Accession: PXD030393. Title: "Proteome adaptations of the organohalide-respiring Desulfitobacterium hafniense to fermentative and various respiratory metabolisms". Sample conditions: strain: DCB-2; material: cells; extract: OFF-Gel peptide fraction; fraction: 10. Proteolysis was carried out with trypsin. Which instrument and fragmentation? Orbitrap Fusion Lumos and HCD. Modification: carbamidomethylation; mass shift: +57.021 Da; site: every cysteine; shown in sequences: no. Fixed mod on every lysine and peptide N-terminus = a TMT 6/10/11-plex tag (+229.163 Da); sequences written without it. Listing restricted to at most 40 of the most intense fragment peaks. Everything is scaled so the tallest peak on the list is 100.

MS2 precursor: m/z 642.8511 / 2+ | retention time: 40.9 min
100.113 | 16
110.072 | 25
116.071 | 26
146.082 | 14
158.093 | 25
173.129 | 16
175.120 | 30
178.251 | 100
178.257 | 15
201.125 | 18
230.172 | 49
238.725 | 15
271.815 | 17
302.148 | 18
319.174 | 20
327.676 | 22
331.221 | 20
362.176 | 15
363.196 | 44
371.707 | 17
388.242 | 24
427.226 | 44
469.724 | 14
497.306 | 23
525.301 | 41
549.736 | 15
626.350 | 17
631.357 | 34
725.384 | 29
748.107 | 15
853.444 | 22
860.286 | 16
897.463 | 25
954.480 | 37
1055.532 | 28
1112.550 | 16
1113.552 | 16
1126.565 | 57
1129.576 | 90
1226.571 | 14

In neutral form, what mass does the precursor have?
1283.688 Da, which is the difference m/z − 1.00728 multiplied by 2.

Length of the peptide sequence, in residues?
Number of residues: 10.

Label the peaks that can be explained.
[(175.120, "y1"), (319.174, "y3"), (631.357, "y6"), (897.463, "y8"), (954.480, "y9"), (331.221, "b1"), (388.242, "b2"), (525.301, "b3"), (725.384, "b5"), (363.196, "b5²⁺"), (853.444, "b6"), (427.226, "b6²⁺"), (158.093, "y1-NH3"), (302.148, "y3-NH3"), (497.306, "a3"), (173.129, "int LS-CO"), (201.125, "int LS"), (110.072, "immonium H"), (230.172, "cleaved tag")]

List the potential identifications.
TGHEAQLSGR
Certainty: near certain, 99%

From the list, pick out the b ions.
b1, b2, b3, b5 and b6.

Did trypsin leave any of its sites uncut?
None were missed.

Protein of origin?
EamA domain-containing protein (Dhaf_2039, B8FRT8), residues 291 to 300.

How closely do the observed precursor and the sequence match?
Using the theoretical m/z of 642.8465, one obtains an error of +7.1 ppm.